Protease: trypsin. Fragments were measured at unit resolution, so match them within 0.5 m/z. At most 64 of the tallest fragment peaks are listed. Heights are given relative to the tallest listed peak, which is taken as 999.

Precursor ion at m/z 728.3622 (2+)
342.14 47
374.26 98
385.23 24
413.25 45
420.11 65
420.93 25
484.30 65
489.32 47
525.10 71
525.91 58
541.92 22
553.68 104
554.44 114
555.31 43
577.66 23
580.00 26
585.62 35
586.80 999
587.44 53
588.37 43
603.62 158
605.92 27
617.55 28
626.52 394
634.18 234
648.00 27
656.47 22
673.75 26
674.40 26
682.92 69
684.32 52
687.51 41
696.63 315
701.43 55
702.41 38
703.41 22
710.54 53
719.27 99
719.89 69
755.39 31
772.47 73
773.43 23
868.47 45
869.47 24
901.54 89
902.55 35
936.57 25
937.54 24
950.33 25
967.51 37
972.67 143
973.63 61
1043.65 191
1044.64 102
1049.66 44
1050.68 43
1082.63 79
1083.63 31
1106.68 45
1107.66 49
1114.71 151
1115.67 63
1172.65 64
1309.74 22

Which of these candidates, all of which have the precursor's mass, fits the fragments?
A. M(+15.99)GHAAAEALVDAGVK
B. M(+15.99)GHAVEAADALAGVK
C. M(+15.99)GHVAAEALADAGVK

Answer: A (M(+15.99)GHAAAEALVDAGVK).

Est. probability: 98%
Explained peaks: [(342.14, "b3"), (374.26, "y4"), (385.23, "a4"), (413.25, "b4"), (484.30, "b5"), (489.32, "y5"), (555.31, "b6"), (588.37, "y6"), (626.52, "y13^2"), (684.32, "b7"), (701.43, "y7"), (719.27, "p-18^2"), (755.39, "b8"), (772.47, "y8"), (773.43, "y8 M+1"), (868.47, "b9"), (869.47, "b9 M+1"), (901.54, "y9"), (902.55, "y9 M+1"), (967.51, "b10"), (972.67, "y10"), (973.63, "y10 M+1"), (1043.65, "y11"), (1044.64, "y11 M+1"), (1082.63, "b11"), (1083.63, "b11 M+1"), (1114.71, "y12"), (1115.67, "y12 M+1"), (1309.74, "b14")]